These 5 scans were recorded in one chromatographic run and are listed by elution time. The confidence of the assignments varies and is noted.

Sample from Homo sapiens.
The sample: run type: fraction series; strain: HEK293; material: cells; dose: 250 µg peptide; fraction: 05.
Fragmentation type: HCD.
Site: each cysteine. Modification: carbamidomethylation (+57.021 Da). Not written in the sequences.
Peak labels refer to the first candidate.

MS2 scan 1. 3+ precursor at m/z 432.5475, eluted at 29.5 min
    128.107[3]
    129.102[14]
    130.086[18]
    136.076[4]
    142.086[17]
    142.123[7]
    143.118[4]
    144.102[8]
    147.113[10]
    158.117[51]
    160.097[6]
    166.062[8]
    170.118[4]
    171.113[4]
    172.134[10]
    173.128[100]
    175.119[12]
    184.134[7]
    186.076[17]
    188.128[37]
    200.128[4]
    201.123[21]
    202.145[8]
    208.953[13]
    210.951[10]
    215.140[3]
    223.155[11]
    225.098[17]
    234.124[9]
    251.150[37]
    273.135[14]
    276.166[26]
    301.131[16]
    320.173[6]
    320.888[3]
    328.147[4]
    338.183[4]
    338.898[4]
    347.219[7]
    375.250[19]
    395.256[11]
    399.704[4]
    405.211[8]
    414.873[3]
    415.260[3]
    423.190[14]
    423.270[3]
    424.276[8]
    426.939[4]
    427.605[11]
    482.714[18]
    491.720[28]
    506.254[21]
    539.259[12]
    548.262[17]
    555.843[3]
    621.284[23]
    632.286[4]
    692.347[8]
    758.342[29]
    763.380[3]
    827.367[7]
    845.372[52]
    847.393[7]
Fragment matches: a2 173.128; y1 175.119; b2 201.123; int(LH-CO) 223.155; int(HS) 225.098; int(LH) 251.150; y2 276.166; y8 3+ 328.147; b6 2+ 338.183; y3 405.211; y7 2+ 423.190; y8-H2O 2+ 482.714; y8 2+ 491.720; y4 506.254; y9-H2O 2+ 539.259; y9 2+ 548.262; y5 621.284; y6 758.342; y7-H2O 827.367; y7 845.372
Call: SLLHSHDTETR - confident, 99%
Measured neutral mass: 1294.621 Da
Order not shown by the fragments: S1-L2

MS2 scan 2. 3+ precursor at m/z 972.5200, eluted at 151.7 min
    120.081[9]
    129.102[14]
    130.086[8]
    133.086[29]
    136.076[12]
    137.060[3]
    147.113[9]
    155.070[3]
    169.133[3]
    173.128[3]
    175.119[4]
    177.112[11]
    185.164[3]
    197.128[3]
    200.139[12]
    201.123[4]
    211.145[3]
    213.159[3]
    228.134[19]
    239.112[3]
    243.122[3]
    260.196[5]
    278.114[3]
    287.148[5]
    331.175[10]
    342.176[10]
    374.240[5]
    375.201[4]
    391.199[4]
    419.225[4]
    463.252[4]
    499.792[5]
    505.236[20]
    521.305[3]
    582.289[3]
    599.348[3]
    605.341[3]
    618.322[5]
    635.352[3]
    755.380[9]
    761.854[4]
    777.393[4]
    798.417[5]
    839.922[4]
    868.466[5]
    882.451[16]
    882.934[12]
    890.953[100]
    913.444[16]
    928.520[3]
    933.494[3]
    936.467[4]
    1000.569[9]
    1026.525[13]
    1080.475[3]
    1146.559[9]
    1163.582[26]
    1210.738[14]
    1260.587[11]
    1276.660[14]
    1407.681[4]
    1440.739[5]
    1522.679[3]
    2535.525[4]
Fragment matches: immonium F 120.081; y1-H2O 129.102; y1-NH3 130.086; immonium Y 136.076; y1 147.113; b2-CH4SO 197.128; int(LN-CO) 200.139; int(LN) 228.134; y2 260.196; int(NY) 278.114; int(NLN) 342.176; y3 374.240; int(FNL) 375.201; y6-NH3 2+ 391.199; y4 521.305; y9 2+ 582.289; y5-NH3 618.322; y5 635.352; y12 2+ 777.393; y6 798.417; y14-NH3 2+ 882.451; y14 2+ 890.953; y7 913.444; y8 1026.525; y9-NH3 1146.559; y9 1163.582; y10 1276.660
Call: M[+15.9949]LNLLIHRKNLNYLHLDYNFNLK - confident, 99%
Measured neutral mass: 2914.538 Da
Order not shown by the fragments: M1-K9, N10-L11, N12-Y13

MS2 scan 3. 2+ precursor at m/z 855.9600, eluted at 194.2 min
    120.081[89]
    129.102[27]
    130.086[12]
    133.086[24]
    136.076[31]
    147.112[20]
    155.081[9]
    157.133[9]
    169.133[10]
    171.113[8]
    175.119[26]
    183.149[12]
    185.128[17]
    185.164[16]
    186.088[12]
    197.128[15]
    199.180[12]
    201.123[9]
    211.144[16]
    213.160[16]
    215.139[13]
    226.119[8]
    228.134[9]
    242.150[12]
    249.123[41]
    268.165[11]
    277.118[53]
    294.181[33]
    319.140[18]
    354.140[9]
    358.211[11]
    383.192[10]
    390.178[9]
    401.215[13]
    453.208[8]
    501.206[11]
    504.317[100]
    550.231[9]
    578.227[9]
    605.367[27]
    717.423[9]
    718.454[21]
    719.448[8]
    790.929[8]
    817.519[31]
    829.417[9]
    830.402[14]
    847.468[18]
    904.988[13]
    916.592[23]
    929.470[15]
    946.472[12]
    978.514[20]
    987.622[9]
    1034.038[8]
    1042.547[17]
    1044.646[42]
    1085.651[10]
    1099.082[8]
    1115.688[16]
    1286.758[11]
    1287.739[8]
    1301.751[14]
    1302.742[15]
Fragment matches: immonium F 120.081; y1-H2O 129.102; y1-NH3 130.086; y1 147.112; int(AV) 171.113; int(PL-CO) 183.149; int(VL-CO) 185.164; int(NA) 186.088; int(LT-H2O) 197.128; int(PL) 211.144; int(VL) 213.160; int(LT) 215.139; int(GAV) 228.134; a2 249.123; b2 277.118; y2 294.181; int(FGN) 319.140; int(PLF) 358.211; int(FGNA) 390.178; y4 504.317; b5-NH3 578.227; y5 605.367; y14 2+ 717.423; y6 718.454; y7 817.519; y8 916.592; y9 987.622; y10 1044.646; y11 1115.688; y13 1286.758
Call: FEFGNAGAVVLTPLFK isolated at M+1 - likely, 75%; alternatively FEFGN[+0.9840]AGAVVLTPLFK - unlikely, 15%
The extra dalton could be deamidation or an isotope peak.
Measured neutral mass: 1709.905 Da (M+1 peak)

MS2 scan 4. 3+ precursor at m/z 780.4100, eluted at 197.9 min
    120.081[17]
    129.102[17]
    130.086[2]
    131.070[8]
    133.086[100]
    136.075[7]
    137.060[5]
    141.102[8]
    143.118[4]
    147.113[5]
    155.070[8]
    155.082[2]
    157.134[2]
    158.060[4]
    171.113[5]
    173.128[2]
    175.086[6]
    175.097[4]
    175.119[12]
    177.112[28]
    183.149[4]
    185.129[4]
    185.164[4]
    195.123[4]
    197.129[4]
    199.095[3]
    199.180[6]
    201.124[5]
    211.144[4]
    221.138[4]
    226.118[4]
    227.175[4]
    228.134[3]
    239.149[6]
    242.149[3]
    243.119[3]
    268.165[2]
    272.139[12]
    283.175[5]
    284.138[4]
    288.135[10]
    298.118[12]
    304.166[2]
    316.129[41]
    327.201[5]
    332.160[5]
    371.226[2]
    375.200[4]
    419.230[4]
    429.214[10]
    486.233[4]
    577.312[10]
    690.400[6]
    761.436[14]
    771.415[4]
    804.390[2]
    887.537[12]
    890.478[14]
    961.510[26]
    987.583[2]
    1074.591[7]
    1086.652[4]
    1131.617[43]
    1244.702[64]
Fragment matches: immonium F 120.081; y1 175.119; int(GLA) 242.149; int(TKP) 327.201; int(FSP) 332.160; y5 577.312; y6 690.400; y7 761.436; y8 890.478; y9 961.510; y10 1074.591; y11 1131.617; y12 1244.702
Call: [+43.0058]-AFSPHTKPWIGLAEALGTLMR - probable, 90%
Measured neutral mass: 2338.208 Da
Order not shown by the fragments: A1-W9, G17-M20

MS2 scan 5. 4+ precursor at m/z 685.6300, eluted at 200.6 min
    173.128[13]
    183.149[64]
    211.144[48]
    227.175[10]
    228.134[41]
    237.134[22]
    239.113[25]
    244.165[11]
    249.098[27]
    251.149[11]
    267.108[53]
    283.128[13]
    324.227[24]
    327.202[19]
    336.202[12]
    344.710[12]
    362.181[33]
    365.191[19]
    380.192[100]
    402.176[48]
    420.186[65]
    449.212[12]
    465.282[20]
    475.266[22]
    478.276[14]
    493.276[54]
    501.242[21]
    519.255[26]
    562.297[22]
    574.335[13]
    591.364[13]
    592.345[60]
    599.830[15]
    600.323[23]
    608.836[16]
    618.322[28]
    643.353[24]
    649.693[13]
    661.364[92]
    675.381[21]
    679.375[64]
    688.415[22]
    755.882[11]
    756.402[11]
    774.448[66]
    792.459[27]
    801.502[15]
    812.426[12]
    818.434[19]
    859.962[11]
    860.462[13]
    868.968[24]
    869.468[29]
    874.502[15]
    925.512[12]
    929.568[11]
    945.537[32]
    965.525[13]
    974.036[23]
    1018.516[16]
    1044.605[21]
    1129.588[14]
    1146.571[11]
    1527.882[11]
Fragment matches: int(IP-CO) 183.149; int(IP) 211.144; int(LL) 227.175; int(IN) 228.134; int(VH) 237.134; a2 239.113; b2-H2O 249.098; int(HL) 251.149; b2 267.108; y2 283.128; int(IPL) 324.227; int(VVH) 336.202; b3-H2O 362.181; int(INH) 365.191; b3 380.192; y3-H2O 402.176; y3 420.186; a4 465.282; b4-H2O 475.266; int(LINH) 478.276; b4 493.276; y4-H2O 501.242; y4 519.255; b15 3+ 574.335; b5 592.345; y5 618.322; y17 3+ 649.693; b6-H2O 661.364; b6 679.375; int(PLLINH) 688.415; y13 2+ 755.882; b7-H2O 774.448; b7 792.459; y14 2+ 812.426; y7 818.434; y15-H2O 2+ 859.962; y15-NH3 2+ 860.462; y15 2+ 868.968; y15 2+ 13C 869.468; y16 2+ 925.512; y17-NH3 2+ 965.525; y17 2+ 974.036; y9 1018.516; y10 1146.571
Call: EHLLVSIPLLINHLQAESIVVHTY isolated at M+1 - probable, 90%
Measured neutral mass: 2738.491 Da (M+1 peak)
Order not shown by the fragments: E1-H2, N12-L14, A16-E17, S18-I19, T23-Y24